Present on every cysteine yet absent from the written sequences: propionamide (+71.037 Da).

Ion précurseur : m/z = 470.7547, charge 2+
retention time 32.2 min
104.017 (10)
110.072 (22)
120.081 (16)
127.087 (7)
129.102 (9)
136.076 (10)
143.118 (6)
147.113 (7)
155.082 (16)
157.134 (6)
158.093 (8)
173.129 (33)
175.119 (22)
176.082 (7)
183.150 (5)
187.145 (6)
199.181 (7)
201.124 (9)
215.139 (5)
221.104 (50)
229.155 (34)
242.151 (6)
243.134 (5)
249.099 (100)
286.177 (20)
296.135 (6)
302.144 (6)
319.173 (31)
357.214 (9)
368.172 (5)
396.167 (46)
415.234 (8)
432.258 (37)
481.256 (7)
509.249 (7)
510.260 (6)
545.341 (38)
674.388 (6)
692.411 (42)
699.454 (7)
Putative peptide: [Gln->pyro-Glu]-QHFLLGSR, 0.99
PTMs: cyclisation to pyroglutamate on the N-terminus
Monoisotopic mass: 939.4927 Da
Intensity explained: 65%
Cleavages seen: 6 of 7
Stretches of unproven order: G6-S7
Peaks accounted for:
104.017 (10) "none"
110.072 (22) "imm. H"
120.081 (16) "imm. F"
127.087 (7) "none"
129.102 (9) "none"
136.076 (10) "none"
143.118 (6) "none"
147.113 (7) "none"
155.082 (16) "none"
157.134 (6) "none"
158.093 (8) "y1-NH3"
173.129 (33) "none"
175.119 (22) "y1"
176.082 (7) "none"
183.150 (5) "none"
187.145 (6) "none"
199.181 (7) "none"
201.124 (9) "none"
215.139 (5) "none"
221.104 (50) "a2"
229.155 (34) "none"
242.151 (6) "none"
243.134 (5) "none"
249.099 (100) "b2"
286.177 (20) "none"
296.135 (6) "none"
302.144 (6) "y3-NH3"
319.173 (31) "y3"
357.214 (9) "none"
368.172 (5) "a3"
396.167 (46) "b3"
415.234 (8) "y7++"
432.258 (37) "y4"
481.256 (7) "a4"
509.249 (7) "b4"
510.260 (6) "none"
545.341 (38) "y5"
674.388 (6) "none"
692.411 (42) "y6"
699.454 (7) "none"

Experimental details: The protein sample was treated with trypsin for digestion. Instrument used: Q Exactive.